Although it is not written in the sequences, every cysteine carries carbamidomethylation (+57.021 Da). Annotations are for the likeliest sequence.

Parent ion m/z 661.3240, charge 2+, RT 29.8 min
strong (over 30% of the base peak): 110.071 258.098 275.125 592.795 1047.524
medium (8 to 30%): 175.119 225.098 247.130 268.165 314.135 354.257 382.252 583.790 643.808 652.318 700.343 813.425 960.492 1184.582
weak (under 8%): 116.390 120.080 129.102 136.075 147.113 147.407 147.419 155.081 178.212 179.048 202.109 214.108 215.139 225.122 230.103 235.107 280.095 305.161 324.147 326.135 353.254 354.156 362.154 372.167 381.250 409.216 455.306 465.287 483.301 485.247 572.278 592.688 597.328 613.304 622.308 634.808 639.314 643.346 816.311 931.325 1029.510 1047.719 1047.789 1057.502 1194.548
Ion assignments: 175.119 -> y1; 409.216 -> y3; 572.278 -> y4; 700.343 -> y5; 813.425 -> y6; 960.492 -> y7; 1047.524 -> y8; 1184.582 -> y9; 592.795 -> y9++; 275.125 -> b2; 362.154 -> b3; 622.308 -> b5; 305.161 -> y2-NH3; 1029.510 -> y8-H2O; 583.790 -> y9-H2O++; 247.130 -> a2; 652.318 -> precursor-H2O++; 225.098 -> int(HS); 235.107 -> int(SF); 354.156 -> int(HSF-H2O); 372.167 -> int(HSF); 485.247 -> int(HSFL); 110.071 -> imm H; 120.080 -> imm F; 136.075 -> imm Y
Shortlist:
* HHSFLQYSFR 0.99
Elemental formula: C62H84N18O15 | Theoretical neutral mass: 1320.6364 Da | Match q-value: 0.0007 | Precursor neutral mass: 1320.633 Da | Order taken from the database: S8-F9

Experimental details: Conditions of this sample: run type: standard; material: synthetic tryptic peptide pool. Data were collected with HCD fragmentation on Orbitrap Fusion ETD. The sample consists of synthetic peptides.